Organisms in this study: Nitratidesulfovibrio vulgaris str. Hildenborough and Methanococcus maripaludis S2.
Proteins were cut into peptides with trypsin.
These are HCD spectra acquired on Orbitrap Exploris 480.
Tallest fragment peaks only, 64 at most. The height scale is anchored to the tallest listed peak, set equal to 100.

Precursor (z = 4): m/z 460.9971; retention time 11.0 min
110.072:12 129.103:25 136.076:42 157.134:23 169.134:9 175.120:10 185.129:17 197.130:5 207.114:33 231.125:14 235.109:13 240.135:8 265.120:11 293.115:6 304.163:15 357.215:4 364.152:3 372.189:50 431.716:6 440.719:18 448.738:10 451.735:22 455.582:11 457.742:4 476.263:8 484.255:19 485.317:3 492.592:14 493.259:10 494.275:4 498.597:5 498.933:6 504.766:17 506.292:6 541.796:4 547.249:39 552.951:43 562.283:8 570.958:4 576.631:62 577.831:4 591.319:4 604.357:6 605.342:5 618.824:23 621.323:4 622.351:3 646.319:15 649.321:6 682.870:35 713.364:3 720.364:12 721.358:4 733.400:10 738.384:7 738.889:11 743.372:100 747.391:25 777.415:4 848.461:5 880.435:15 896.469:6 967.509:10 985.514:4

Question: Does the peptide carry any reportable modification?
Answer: Nope.

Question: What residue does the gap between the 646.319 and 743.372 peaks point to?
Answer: Spacing 97.053 -> proline (P), residue mass 97.053.

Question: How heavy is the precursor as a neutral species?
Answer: Take the m/z, subtract 1.00728, multiply what remains by 4, and you get 1839.959 Da.

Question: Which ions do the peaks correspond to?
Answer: {"Imm-H": 110.072, "Imm-Y": 136.076, "a2+": 157.134, "internal PV-CO": 169.134, "y1+": 175.120, "b2+": 185.129, "internal PV": 197.130, "internal AY-CO": 207.114, "internal AY": 235.109, "y4-H2O++": 265.120, "internal YE": 293.115, "y2+": 304.163, "internal KLD": 357.215, "internal AYE": 364.152, "y6++": 372.189, "y7-H2O++": 431.716, "y7++": 440.719, "y11+++": 455.582, "internal LDKH": 494.275, "y12+++": 498.597, "y12+++ isotope": 498.933, "y8++": 504.766, "y4+": 547.249, "y13+++": 552.951, "y9++": 562.283, "y14+++": 576.631, "y10++": 618.824, "y5+": 646.319, "y11++": 682.870, "y12-H2O++": 738.384, "y12-H2O++ isotope": 738.889, "y6+": 743.372, "y12++": 747.391, "y7+": 880.435}

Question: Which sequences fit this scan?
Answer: IAYEKLDKHPVNEER
Assignment confidence: near certain, 99%
Close rivals: -

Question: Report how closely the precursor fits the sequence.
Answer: Theoretical m/z = 460.9943, thus error = +6.2 ppm.